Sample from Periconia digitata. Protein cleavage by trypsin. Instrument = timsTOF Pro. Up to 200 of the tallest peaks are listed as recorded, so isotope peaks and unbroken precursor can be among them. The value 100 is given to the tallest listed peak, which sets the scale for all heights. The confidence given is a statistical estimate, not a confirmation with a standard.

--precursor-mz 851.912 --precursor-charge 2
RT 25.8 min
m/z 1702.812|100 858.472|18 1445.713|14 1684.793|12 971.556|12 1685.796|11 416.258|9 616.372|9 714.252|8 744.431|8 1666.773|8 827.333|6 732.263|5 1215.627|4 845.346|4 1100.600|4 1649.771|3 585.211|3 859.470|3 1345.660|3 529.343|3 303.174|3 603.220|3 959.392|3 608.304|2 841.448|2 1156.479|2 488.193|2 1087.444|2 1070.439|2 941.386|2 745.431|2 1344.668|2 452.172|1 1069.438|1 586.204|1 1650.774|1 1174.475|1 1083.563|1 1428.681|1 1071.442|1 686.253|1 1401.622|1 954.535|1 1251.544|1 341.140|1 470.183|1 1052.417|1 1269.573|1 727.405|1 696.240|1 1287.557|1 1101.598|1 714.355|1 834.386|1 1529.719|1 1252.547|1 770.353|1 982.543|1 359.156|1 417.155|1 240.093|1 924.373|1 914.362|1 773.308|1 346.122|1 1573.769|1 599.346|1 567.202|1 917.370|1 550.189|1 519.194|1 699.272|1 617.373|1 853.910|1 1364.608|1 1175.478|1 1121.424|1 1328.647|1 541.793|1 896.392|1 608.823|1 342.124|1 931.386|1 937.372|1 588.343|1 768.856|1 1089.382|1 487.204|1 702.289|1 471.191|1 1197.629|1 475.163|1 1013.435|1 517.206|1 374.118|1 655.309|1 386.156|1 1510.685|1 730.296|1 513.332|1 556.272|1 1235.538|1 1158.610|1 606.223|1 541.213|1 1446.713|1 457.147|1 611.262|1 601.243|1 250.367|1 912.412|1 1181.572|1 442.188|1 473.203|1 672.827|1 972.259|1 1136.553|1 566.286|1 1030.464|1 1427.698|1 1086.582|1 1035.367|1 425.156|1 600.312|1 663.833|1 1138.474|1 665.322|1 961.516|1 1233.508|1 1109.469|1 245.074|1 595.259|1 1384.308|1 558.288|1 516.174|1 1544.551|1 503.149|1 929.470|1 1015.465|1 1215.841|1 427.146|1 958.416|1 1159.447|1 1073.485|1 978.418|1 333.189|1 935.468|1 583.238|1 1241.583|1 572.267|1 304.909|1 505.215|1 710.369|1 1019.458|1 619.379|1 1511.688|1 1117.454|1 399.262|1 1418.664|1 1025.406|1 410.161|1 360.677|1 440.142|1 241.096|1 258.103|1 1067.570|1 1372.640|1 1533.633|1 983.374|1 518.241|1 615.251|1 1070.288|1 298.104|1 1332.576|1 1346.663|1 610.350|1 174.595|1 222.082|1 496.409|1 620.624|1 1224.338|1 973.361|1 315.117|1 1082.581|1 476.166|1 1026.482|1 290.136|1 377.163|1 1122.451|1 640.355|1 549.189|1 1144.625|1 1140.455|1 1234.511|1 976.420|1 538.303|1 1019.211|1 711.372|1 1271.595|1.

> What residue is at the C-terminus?
R, that is, arginine.

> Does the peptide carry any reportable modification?
Nope.

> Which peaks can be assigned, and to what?
ion	m/z
precursor	1702.81
y7	858.47
y12	1445.71
y8	971.56
y3	416.26
y5	616.37
b6-H2O	714.25
y6	744.43
b7-H2O	827.33
b6	732.26
y10	1215.63
b7	845.35
y9	1100.60
b5-H2O	585.21
y7+i	859.47
y4	529.34
y2	303.17
b5	603.22
b8	959.39
y7-NH3	841.45
b10-H2O	1156.48
b4	488.19
b9	1087.44
b9-H2O+i	1070.44
b8-H2O	941.39
y6+i	745.43
y11	1344.67
b9-H2O	1069.44
b10	1174.48
y9-NH3	1083.56
y12-NH3	1428.68
b9-H2O+2i	1071.44
y8-NH3	954.54
b3-H2O	341.14
b4-H2O	470.18
y6-NH3	727.41
b11	1287.56
y9+i	1101.60
y12-H2O²⁺	714.36
b3	359.16
b2-H2O	240.09
int(TED)	346.12
y13	1573.77
y5-NH3	599.35
y5+i	617.37
b10+i	1175.48
y9-H2O²⁺	541.79
b3-NH3	342.12
b4-H2O+i	471.19
int(TEDE)	475.16
int(EDE)	374.12
b13-H2O	1510.69
y12+i	1446.71
y12-H2O	1427.70
y11-H2O²⁺	663.83
int(ED)	245.07
b13-H2O+i	1511.69
b2-H2O+i	241.10
b2	258.10
y9-H2O	1082.58
int(TEDE)+i	476.17

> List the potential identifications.
EQTEDELNQSILQR [firm]

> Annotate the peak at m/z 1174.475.
Ion: b10. m/z: 1174.475. Corresponds to the first 10 residues (EQTEDELNQS), charge 1+.

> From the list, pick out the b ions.
b2, b3, b4, b5, b6, b7, b8, b9, b10 and b11.

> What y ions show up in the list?
y2, y3, y4, y5, y6, y7, y8, y9, y10, y11, y12 and y13.

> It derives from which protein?
Uncharacterized protein (PDIGIT_LOCUS8205, A0A9W4UIX4), residues 120 to 133.